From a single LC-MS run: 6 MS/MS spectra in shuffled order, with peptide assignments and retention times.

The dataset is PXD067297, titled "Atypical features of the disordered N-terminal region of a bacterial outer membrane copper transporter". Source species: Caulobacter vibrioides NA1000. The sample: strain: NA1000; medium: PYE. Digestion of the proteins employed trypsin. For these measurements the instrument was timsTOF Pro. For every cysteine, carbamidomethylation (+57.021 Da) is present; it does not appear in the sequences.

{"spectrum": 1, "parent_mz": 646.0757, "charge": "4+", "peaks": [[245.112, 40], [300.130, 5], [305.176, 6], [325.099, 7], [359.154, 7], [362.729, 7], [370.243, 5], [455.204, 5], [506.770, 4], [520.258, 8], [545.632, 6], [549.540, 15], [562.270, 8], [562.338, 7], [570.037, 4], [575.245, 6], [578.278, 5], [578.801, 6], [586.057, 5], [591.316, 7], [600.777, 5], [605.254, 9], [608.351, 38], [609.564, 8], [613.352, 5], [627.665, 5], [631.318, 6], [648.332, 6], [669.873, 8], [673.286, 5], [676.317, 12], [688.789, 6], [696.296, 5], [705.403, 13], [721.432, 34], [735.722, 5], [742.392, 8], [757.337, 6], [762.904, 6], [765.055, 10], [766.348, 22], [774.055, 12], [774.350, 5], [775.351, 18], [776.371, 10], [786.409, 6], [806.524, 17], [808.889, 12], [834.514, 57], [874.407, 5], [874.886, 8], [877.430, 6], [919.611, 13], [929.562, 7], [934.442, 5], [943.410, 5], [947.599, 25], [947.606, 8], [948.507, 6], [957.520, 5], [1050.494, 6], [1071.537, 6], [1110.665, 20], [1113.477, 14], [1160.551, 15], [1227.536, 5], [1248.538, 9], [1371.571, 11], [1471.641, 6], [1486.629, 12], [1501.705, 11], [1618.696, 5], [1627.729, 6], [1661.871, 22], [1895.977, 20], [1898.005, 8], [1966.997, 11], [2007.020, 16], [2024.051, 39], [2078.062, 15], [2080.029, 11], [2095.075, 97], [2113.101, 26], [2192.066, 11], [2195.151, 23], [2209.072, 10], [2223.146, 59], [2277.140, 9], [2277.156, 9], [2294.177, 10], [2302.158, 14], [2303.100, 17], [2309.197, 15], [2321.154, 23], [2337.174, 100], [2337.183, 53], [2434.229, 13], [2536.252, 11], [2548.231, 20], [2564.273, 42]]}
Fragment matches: 245.112 is y2 | 359.154 is y3 | 1471.641 is y13 | 874.407 is y15^2 | 370.243 is b3 | 608.351 is b5 | 721.432 is b6 | 834.514 is b7 | 947.606 is b8 | 1110.665 is b9 | 669.873 is b11^2 | 762.904 is b13^2 | 1661.871 is b14 | 1895.977 is b16 | 948.507 is b16^2 | 2024.051 is b17 | 2095.075 is b18 | 2223.146 is b19 | 2337.183 is b20 | 2434.229 is b21 | 591.316 is b5-NH3 | 2007.020 is b17-NH3 | 2078.062 is b18-NH3 | 806.524 is a7 | 919.611 is a8 | 2195.151 is a19 | 2309.197 is a20 | 562.270 is int PHQAQ | 676.317 is int PHQAQN
Proposed sequence: KQLTHLLIYNNGEHPHQAQNPE (confident, 99%)
Retention time: 23.5 min

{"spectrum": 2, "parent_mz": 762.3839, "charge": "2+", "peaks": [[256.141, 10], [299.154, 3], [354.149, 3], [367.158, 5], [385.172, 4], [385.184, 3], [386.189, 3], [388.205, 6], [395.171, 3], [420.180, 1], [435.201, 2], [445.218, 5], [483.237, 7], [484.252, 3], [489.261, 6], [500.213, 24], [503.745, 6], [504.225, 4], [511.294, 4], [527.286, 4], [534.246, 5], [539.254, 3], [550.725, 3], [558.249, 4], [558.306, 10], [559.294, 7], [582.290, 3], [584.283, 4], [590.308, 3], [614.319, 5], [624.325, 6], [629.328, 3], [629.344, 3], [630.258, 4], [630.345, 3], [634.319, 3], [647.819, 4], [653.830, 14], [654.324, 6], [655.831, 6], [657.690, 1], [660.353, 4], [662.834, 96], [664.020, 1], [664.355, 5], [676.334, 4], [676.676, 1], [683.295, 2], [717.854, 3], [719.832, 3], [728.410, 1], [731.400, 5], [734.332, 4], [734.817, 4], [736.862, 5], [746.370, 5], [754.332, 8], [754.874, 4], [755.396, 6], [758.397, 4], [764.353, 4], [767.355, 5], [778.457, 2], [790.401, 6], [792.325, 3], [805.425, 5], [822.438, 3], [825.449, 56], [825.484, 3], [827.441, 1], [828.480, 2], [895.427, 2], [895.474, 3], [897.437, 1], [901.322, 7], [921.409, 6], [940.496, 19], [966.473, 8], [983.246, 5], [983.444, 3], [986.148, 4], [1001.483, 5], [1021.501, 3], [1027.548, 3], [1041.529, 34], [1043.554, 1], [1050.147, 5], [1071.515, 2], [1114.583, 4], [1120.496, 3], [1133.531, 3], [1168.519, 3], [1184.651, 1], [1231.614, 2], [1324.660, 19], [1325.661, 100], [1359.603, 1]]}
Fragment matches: 558.306 is y5 | 629.344 is y6 | 728.410 is y7 | 825.449 is y8 | 940.496 is y9 | 1041.529 is y10 | 614.319 is y11^2 | 1324.660 is y12 | 662.834 is y12^2 | 483.237 is b4 | 584.283 is b5 | 895.427 is b8 | 966.473 is b9 | 653.830 is y12-H2O^2 | 654.324 is y12-NH3^2 | 717.854 is y13-H2O^2 | 1133.531 is b11-NH3 | 500.213 is int PWTD
Proposed sequence: AQPWTDPVAPSQAR (confident, 99%)
Retention time: 28.0 min

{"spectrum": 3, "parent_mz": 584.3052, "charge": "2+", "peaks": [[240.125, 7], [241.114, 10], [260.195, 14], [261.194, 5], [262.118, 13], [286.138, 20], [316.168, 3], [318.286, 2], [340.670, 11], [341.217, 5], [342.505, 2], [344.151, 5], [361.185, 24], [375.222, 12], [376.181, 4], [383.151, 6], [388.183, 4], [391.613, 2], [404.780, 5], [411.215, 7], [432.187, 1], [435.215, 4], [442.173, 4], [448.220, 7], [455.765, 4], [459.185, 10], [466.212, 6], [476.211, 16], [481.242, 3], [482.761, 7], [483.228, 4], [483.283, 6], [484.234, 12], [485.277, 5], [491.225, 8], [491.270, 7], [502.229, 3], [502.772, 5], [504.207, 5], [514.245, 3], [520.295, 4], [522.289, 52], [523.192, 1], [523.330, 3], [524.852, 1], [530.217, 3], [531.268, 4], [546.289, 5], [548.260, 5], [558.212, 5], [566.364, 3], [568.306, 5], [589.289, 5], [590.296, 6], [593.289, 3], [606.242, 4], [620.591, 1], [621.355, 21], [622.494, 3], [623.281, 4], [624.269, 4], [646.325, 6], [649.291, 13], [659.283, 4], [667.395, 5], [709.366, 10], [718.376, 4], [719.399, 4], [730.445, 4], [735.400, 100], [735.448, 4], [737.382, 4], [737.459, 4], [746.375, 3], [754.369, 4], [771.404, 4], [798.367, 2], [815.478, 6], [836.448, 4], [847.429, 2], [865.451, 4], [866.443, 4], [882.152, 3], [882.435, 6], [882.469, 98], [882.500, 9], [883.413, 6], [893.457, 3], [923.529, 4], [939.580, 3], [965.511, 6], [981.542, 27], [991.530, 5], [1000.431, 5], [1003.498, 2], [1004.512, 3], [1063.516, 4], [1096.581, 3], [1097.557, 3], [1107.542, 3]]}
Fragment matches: 260.195 is y2 | 375.222 is y3 | 522.289 is y4 | 621.355 is y5 | 735.400 is y6 | 882.469 is y7 | 981.542 is y8 | 491.270 is y8^2 | 286.138 is b3 | 718.376 is y6-NH3 | 865.451 is y7-NH3 | 482.761 is y8-NH3^2 | 530.217 is b5-NH3 | 262.118 is int FN | 361.185 is int VFN | 376.181 is int FN(+0.98)L | 476.211 is int DVFN
Proposed sequence: ADVFNVFN(+0.98)LK (confident, 99%)
Retention time: 52.5 min

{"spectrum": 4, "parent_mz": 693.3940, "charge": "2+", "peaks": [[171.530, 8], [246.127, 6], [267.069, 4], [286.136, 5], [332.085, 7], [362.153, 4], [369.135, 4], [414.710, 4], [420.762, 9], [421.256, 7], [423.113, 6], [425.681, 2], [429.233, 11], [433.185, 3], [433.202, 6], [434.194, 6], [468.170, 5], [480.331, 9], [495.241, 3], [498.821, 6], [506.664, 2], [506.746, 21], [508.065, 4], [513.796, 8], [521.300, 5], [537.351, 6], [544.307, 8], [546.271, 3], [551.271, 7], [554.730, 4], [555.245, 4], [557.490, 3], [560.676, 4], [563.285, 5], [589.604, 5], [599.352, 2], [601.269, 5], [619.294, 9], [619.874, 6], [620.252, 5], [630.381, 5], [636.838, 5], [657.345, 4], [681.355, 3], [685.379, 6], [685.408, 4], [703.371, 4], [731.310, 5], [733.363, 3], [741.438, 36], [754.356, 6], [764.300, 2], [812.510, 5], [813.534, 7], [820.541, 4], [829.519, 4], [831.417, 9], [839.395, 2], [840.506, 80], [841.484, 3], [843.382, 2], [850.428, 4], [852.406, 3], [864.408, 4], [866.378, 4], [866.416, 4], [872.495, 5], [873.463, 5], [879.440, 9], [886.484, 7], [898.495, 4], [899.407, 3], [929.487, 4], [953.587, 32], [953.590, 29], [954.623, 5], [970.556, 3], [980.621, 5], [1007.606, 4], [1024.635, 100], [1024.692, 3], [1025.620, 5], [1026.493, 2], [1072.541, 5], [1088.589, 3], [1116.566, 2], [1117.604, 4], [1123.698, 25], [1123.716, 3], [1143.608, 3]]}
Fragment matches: 362.153 is y3 | 433.185 is y4 | 546.271 is y5 | 480.331 is b4 | 537.351 is b5 | 741.438 is b7 | 840.506 is b8 | 420.762 is b8^2 | 953.590 is b9 | 1024.635 is b10 | 1123.698 is b11 | 619.874 is b12^2 | 831.417 is y8-H2O | 1007.606 is b10-NH3 | 812.510 is a8
Proposed sequence: RLPIGFGVLAVDE (confident, 99%)
Retention time: 53.3 min

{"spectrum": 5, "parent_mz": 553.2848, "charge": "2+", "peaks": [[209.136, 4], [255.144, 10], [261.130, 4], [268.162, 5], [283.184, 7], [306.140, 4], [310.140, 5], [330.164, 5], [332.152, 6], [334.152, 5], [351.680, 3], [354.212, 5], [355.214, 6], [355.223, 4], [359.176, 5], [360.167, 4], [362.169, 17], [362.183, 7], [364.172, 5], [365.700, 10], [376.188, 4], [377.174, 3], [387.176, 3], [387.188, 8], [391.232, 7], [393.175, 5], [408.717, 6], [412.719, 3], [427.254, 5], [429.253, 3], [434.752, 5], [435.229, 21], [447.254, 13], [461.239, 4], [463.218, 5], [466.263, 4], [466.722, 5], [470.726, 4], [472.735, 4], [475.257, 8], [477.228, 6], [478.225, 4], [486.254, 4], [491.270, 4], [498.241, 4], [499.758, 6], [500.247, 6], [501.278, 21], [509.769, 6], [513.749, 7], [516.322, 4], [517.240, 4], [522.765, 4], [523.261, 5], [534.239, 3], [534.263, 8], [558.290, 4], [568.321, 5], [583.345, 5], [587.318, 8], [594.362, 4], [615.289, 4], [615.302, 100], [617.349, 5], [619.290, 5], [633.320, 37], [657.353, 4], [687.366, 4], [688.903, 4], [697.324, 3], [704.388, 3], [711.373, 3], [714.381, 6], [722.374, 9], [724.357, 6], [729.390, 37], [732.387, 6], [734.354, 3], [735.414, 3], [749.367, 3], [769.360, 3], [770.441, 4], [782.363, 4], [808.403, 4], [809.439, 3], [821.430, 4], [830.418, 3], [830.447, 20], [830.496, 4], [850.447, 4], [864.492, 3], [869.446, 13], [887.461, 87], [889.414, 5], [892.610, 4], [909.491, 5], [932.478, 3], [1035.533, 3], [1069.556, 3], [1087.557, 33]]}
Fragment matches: 255.144 is y2 | 354.212 is y3 | 501.278 is y4 | 729.390 is y6 | 830.447 is y7 | 887.461 is y8 | 711.373 is y6-H2O | 869.446 is y8-H2O | 435.229 is y8-H2O^2 | 734.354 is b7-H2O | 932.478 is b9-H2O | 330.164 is int TID | 362.169 is int DFV | 376.188 is int IDF | 387.188 is int GTID | 461.239 is int DFVV
Proposed sequence: AFGTIDFVVH (confident, 99%)
Retention time: 44.3 min

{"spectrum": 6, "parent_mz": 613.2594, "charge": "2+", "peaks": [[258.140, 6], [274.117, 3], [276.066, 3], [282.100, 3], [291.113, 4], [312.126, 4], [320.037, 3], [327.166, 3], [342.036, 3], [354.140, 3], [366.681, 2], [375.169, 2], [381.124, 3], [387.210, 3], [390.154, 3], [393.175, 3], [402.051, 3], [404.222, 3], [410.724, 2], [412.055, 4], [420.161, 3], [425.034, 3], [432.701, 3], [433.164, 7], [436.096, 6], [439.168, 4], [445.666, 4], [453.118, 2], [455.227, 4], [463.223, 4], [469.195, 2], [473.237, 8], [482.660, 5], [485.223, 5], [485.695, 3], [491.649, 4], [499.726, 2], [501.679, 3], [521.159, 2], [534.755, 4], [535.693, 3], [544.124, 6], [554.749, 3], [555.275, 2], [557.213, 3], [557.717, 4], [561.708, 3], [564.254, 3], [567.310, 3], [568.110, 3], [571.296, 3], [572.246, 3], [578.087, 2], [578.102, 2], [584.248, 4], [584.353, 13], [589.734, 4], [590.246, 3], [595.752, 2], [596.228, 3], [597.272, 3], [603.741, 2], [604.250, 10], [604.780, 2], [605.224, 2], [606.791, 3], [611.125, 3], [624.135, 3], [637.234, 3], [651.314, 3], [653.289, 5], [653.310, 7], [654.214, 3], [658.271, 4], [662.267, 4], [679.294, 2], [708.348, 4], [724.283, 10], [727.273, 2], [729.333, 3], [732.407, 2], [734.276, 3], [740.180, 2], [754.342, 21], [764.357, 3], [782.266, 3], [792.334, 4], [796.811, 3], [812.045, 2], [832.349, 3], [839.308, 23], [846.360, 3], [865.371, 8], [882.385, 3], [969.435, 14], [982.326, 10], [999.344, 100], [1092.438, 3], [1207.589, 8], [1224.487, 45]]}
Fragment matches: 404.222 is y4 | 564.254 is y5 | 724.283 is y6 | 839.308 is y7 | 420.161 is y7^2 | 999.344 is y8 | 387.210 is b3 | 662.267 is b5 | 274.117 is y5-NH3^2 | 354.140 is y6-NH3^2 | 982.326 is y8-NH3 | 604.250 is p-H2O^2 | 436.096 is int CDC
Proposed sequence: LICDCCGATR (confident, 98%)
Retention time: 17.6 min